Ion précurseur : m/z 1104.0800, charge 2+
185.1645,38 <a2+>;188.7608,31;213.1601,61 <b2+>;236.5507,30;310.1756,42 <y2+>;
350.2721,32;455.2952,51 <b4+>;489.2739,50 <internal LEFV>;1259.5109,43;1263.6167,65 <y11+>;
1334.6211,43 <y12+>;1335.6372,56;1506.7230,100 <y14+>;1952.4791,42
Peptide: VLLEFVTAAGITHGMDELYK (90%)
Molecular formula: C101H159N23O30S
Calculated monoisotopic mass: 2206.1344 Da
Intensity explained: 66%
Bonds covered: 6 of 19
Precursor neutral mass: 2206.145 Da

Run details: Experimental condition: organism: Plasmodium falciparum; strain: NF54; extract: streptavidin pull-down of biotinylated proteins; method: nanoLC-MS/MS Orbitrap Exploris 480 DDA positive mode. The sample was digested using trypsin. Fragmentation = HCD.